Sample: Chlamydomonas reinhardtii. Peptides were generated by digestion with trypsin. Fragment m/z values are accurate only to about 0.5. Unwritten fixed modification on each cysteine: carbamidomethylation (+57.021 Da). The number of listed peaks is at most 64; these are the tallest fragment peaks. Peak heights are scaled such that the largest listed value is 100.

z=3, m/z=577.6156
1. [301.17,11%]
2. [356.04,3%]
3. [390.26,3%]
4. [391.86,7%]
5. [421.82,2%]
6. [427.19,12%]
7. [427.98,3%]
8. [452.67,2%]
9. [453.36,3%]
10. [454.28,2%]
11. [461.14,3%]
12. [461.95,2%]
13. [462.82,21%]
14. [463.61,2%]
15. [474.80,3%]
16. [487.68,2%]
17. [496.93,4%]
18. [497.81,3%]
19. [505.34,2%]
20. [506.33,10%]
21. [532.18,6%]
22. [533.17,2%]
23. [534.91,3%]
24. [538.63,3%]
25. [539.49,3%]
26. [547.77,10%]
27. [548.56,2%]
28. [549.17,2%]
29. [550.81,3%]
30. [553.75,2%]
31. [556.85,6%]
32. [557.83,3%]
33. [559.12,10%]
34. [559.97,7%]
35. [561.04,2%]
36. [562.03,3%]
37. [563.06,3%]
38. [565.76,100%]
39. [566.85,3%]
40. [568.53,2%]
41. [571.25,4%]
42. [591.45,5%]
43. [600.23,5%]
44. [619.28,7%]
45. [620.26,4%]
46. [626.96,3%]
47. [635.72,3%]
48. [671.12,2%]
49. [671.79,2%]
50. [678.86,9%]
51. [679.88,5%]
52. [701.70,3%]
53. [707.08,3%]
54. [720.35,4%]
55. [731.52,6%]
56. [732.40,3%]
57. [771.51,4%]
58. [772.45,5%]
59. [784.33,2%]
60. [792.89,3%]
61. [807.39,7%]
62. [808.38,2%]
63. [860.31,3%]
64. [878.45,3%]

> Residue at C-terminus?
That is lysine (K).

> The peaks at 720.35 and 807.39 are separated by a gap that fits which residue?
The spacing comes out at 87.04. That corresponds to serine (S), residue mass 87.03.

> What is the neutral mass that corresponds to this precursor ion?
1729.825 Da, the result of (m/z minus 1.00728) times 3.

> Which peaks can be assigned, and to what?
* 390.26 = y(4)
* 461.14 = y(5) +A
* 532.18 = y(6) +A
* 619.28 = y(7) +S
* 720.35 = y(8) +T
* 807.39 = y(9) +S
* 878.45 = y(10) +A
* 559.12 = y(13)++ +PAA
* 427.19 = b(8)++
* 462.82 = b(9)++ +A
* 506.33 = b(10)++ +S
* 301.17 = y(3)-H2O
* 547.77 = b(11)-H2O++
* 533.17 = y(6) iso1
* 808.38 = y(9) iso1

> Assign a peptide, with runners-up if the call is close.
QREAEPAAASTSAAAGDK
Certainty: 0.99

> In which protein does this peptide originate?
Uncharacterized protein (CHLRE_16g650700v5, A0A2K3CST5), residues 219 to 236.

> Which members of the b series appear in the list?
b8, b9 and b10.

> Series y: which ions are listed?
y4, y5, y6, y7, y8, y9, y10 and y13.